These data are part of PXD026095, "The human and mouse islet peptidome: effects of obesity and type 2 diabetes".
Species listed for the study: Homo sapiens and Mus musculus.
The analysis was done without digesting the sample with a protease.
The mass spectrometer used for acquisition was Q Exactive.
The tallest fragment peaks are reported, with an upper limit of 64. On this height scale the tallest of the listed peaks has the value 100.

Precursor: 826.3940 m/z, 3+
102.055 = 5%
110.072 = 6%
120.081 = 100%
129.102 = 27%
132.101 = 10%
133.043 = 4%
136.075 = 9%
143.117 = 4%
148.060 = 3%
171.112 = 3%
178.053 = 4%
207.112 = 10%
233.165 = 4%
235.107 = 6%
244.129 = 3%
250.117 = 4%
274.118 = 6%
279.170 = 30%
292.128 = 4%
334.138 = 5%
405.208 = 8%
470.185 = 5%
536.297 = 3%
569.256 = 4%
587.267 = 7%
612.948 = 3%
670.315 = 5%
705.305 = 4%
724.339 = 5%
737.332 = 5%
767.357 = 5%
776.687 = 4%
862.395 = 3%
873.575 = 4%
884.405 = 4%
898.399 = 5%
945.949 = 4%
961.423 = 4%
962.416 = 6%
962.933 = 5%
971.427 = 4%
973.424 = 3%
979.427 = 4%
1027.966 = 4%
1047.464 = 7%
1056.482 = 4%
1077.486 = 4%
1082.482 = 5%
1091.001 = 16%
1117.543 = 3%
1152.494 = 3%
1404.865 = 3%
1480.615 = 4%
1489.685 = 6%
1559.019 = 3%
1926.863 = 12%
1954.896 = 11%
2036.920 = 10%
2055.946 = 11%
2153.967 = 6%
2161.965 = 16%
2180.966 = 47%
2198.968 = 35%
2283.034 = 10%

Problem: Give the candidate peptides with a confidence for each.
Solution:
* EDKDVC(cam)KNYQEAKDAFLGSFL	99%

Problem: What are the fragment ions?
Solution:
m/z 102.055: a1
m/z 120.081: imm F
m/z 132.101: y1
m/z 133.043: imm C(cam)
m/z 136.075: imm Y
m/z 143.117: int. LG-28
m/z 171.112: int. LG
m/z 207.112: int. SF-28
m/z 235.107: int. SF
m/z 244.129: int. DK
m/z 279.170: y2
m/z 292.128: int. YQ
m/z 334.138: int. DAF
m/z 405.208: y4-18
m/z 470.185: b4-18
m/z 536.297: y5
m/z 569.256: b5-18
m/z 587.267: b5
m/z 705.305: b11(2+)
m/z 862.395: b14(2+)
m/z 945.949: y16(2+)
m/z 962.416: b16-18(2+)
m/z 962.933: b16-17(2+)
m/z 971.427: b16(2+)
m/z 1027.966: b17(2+)
m/z 1047.464: b18-18(2+)
m/z 1056.482: b18(2+)
m/z 1091.001: b19-18(2+)
m/z 1152.494: b9
m/z 1480.615: b12
m/z 2036.920: b17-18
m/z 2180.966: b19-18
m/z 2198.968: b19